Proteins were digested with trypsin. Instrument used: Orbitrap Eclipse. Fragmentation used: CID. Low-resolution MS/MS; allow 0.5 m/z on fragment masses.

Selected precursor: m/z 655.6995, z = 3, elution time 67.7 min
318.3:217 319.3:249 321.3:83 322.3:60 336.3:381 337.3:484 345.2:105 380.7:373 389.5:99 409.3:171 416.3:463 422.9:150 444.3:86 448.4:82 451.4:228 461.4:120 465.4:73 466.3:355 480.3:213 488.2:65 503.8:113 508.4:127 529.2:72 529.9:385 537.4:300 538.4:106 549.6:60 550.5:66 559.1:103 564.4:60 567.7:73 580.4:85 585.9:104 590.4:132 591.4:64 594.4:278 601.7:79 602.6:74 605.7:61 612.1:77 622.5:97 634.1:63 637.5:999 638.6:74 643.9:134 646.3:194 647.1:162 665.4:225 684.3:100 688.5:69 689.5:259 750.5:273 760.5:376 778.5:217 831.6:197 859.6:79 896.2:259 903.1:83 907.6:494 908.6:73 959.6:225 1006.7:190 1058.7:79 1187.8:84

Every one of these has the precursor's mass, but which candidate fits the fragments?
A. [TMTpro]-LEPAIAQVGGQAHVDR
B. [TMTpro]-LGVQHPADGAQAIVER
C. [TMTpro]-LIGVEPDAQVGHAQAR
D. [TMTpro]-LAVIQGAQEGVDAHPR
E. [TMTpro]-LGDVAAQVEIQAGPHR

(E)
Matched b and y ions by option: 2 for A, 4 for B, 3 for C, 4 for D and 20 for E.

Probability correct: 0.99
Marked peaks:
mz,ion
409.3,y3
466.3,y4
537.4,y5
665.4,y6
778.5,y7
907.6,y8
1006.7,y9
503.8,y9 2+
336.3,y9 3+
688.5,y13 2+
590.4,b3
689.5,b4
760.5,b5
831.6,b6
416.3,b6 2+
959.6,b7
1058.7,b8
529.9,b8 2+
1187.8,b9
750.5,b12 2+
896.2,b15 2+
448.4,y4-H2O
594.4,b9 2+ or y11-H2O 2+
538.4,y5 M+1
591.4,b3 M+1
908.6,y8 M+1